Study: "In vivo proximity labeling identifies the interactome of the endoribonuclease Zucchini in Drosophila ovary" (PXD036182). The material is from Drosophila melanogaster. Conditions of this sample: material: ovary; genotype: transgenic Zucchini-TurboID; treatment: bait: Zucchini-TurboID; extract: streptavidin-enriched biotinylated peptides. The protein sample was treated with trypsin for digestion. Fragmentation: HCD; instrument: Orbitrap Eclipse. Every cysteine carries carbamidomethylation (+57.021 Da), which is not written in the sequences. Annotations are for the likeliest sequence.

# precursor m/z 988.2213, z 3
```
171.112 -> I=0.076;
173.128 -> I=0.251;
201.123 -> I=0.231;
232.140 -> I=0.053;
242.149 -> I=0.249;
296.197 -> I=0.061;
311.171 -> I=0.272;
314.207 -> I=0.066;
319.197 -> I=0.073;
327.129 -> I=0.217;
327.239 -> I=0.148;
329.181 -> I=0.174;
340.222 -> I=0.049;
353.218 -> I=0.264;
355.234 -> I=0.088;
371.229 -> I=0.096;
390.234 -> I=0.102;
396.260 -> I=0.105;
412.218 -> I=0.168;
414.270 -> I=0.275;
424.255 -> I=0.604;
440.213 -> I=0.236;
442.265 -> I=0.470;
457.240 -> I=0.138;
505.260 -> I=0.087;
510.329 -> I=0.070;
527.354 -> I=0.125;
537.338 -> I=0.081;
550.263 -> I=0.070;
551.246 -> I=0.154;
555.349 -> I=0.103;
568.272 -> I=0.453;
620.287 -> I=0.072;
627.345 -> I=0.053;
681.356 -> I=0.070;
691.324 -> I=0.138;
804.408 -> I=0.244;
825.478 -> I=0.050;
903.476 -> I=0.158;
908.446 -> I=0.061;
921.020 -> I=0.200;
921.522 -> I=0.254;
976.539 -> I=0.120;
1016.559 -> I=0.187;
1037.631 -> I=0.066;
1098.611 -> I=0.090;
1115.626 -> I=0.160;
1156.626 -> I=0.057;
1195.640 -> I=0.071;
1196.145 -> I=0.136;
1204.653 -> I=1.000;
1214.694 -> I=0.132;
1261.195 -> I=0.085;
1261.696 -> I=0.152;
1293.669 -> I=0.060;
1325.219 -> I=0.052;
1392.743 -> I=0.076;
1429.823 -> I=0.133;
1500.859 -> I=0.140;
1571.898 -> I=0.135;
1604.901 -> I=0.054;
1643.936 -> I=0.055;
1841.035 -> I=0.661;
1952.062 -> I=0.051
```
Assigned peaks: 319.197 = y3+, 390.234 = y4+, 505.260 = y5+, 620.287 = y6+, 691.324 = y7+, 804.408 = y8+, 903.476 = y9+, 1016.559 = y10+, 1115.626 = y11+, 1214.694 = y12+, 1429.823 = y14+, 1500.859 = y15+, 1571.898 = y16+, 1841.035 = y19+, 921.020 = y19++, 1098.611 = y22++, 1204.653 = y24++, 1261.195 = y25++, 1325.219 = y27++, 201.123 = b2+, 314.207 = b3+, 371.229 = b4+, 442.265 = b5+, 555.349 = b6+, 1952.062 = y20-NH3+, 1195.640 = y24-H2O++, 1196.145 = y24-NH3++, 296.197 = b3-H2O+, 353.218 = b4-H2O+, 424.255 = b5-H2O+, 537.338 = b6-H2O+, 976.539 = b10-H2O+, 173.128 = a2+, 414.270 = a5+, 527.354 = a6+, 171.112 = LG internal, 242.149 = LQ internal, 327.129 = PDN internal, 327.239 = KVV internal, 355.234 = ILGA internal, 412.218 = PTAAA internal, 440.213 = IPDN internal, 568.272 = PDNLQ internal, 921.522 = y19++ 13C, 1261.696 = y25++ 13C
Sequence: SILGAIPDNLQPTAAASKVVLVLADDATAK [99%]
Elemental formula: C131H224N34O43 | Error: +1.2 ppm | Explained intensity: 84% | Bonds covered: 20 of 29 | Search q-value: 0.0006 | Termini: one end was not made by the enzyme